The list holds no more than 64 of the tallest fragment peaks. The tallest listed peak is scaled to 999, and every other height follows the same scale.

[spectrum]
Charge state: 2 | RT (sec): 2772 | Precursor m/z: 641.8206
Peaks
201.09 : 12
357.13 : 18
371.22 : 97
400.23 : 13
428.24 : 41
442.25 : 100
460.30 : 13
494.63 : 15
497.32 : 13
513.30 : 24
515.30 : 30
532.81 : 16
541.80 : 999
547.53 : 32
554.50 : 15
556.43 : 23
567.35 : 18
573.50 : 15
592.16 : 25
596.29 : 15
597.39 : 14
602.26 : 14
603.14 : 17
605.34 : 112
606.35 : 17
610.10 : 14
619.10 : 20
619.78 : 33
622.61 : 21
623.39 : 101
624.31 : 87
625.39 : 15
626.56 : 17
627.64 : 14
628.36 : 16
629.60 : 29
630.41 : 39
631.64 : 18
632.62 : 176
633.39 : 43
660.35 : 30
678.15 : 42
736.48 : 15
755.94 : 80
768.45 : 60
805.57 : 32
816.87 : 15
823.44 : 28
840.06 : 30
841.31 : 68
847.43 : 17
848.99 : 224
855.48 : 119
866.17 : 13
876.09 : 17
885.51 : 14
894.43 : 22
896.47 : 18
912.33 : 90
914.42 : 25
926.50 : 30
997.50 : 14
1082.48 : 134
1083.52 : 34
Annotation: b7 823.44 | b8 +A 894.43 | y3-H2O 371.22 | y4-H2O 442.25 | y5-NH3 556.43 | b7-H2O 805.57 | prec-H2O^2 632.62
Ranking:
  FEQAAYLADVR 90%
Modifications: none; Monoisotopic mass: 1281.6354 Da; Precursor mass error: -6.8 ppm; Explained intensity: 14%; Bond coverage: 2 of 10; Protein match: Probable thymidylate kinase (tmk, A0A558GA08); Observed mass: 1281.627 Da; Residues whose order the peaks leave open: F1-L7, D9-R11

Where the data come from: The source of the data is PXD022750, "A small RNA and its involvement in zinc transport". Sample species: Haloferax volcanii. The study characterises the small RNA s479 of the halophilic archaeon Haloferax volcanii by comparing a s479 deletion strain with the wild type. Triplicate cultures of each strain were split into cytosolic and membrane fractions, and each fraction was analysed by label-free GeLC-MS/MS to find proteins under s479 control. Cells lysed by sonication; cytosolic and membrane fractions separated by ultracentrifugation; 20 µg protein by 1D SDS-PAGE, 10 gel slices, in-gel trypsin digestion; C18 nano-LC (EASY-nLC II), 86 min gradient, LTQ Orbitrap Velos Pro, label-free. The sample: strain: H66; genotype: wild type; material: cells; extract: cytosolic fraction; medium: Hv-Ca medium with uracil; time: exponential phase (OD650 0.6-0.74). Proteolytic enzyme: trypsin. The instrument was LTQ Orbitrap Velos, and the fragmentation method was CID. Fragment masses are of low resolution, good to about 0.5 m/z.